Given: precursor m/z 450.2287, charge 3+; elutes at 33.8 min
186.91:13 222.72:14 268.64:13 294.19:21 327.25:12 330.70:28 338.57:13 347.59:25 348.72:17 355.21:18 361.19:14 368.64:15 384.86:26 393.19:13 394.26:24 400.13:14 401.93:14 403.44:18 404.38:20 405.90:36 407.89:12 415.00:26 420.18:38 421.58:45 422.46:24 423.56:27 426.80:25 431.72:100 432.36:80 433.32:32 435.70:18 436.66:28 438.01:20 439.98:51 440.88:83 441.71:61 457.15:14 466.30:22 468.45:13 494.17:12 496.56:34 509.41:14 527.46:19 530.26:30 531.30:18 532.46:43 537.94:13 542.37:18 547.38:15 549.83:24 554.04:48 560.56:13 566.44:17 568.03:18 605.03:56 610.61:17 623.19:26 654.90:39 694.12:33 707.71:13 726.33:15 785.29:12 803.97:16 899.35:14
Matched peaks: y6^2 at 347.59, y7^2 at 404.38, y4 at 494.17, b5 at 542.37, y10^2 at 554.04, y5 at 623.19, y6 at 694.12, b7 at 726.33
What it could be:
1. EIGELIAEAM(+15.99)EK	95%
Modified residues: oxidation on M10; Formula: C57H97N13O22S; Precursor error: +3.8 ppm; Backbone bonds with an ion: 5 of 11; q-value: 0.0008

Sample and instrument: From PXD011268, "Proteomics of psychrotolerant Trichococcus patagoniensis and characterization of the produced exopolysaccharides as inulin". Species: Trichococcus patagoniensis. The sample: strain: DSM 18806T; material: cells; treatment: growth at 30 °C; extract: French press lysate, in-gel tryptic digest; fraction: gel slice b. Digest: trypsin. Data were collected with CID fragmentation on LTQ Orbitrap. Fragment masses are of low resolution, good to about 0.5 m/z.